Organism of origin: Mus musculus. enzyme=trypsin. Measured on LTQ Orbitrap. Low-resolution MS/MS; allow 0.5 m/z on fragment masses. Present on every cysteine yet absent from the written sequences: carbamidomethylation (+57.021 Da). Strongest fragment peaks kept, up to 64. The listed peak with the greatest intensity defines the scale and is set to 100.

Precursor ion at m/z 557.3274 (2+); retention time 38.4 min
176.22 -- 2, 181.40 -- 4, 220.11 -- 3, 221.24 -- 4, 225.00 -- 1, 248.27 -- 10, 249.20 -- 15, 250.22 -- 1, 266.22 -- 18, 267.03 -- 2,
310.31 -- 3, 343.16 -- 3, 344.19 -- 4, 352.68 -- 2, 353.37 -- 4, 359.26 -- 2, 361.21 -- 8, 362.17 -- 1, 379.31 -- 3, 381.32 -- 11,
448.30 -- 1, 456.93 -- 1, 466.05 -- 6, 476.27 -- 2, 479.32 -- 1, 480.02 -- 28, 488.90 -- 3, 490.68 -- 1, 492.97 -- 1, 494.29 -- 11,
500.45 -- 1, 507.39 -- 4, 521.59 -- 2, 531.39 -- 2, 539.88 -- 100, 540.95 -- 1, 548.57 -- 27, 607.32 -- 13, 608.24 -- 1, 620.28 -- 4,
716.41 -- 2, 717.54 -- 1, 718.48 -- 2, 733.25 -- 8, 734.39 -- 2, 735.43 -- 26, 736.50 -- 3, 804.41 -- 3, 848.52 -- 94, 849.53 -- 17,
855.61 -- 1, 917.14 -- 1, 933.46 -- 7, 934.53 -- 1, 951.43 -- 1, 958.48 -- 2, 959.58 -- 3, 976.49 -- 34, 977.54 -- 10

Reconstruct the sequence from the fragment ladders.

The neutral mass of the precursor (m/z 557.3274, 2+) is 1112.640 Da.

y ladder, read from the C-terminal end, beginning with water plus a proton (19.018):
y2 310.31: +291.29 = perhaps C(+57.02) + M, or K/Q + Y (order unknown)
y3 381.32: +71.01 = A
y4 494.29: +112.97 = L/I
y5 607.32: +113.03 = L/I
y6 735.43: +128.11 = K/Q
y7 848.52: +113.09 = L/I
y8 976.49: +127.97 = K/Q
Delta mass, final y ion to intact peptide (MH+): 137.16 = H

b series read N-terminus first; origin at a proton (1.007):
b2 266.22: +265.21 = perhaps H + K/Q (order unknown)
b3 379.31: +113.09 = L/I
b4 507.39: +128.08 = K/Q
b5 620.28: +112.89 = L/I
b6 733.25: +112.97 = L/I
b7 804.41: +71.16 = A
b8 933.46: +129.05 = E
Last b ion to whole peptide (MH+, less water): 162.18 = unidentified residues

What the steps support is H(K/Q)L(K/Q)LLAE[162.18 Da]; they leave the rest open. L stands for leucine or isoleucine, which have the same mass.

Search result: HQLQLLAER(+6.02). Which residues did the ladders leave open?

162.18 = R(+6.02) (calculated 162.121)
The whole peptide comes to 1112.640 Da, against 1112.640 measured.

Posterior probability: 0.99
Ions assigned:
* 249.20 = b2-17
* 266.22 = b2
* 310.31 = y2
* 361.21 = b3-18
* 379.31 = b3
* 381.32 = y3
* 480.02 = y8-18^2
* 488.90 = y8^2
* 494.29 = y4
* 507.39 = b4
* 548.57 = precursor-18^2
* 607.32 = y5
* 608.24 = y5 13C
* 620.28 = b5
* 718.48 = y6-17
* 733.25 = b6
* 734.39 = b6 13C
* 735.43 = y6
* 736.50 = y6 13C
* 804.41 = b7
* 848.52 = y7
* 849.53 = y7 13C
* 933.46 = b8
* 934.53 = b8 13C
* 959.58 = y8-17
* 976.49 = y8
* 977.54 = y8 13C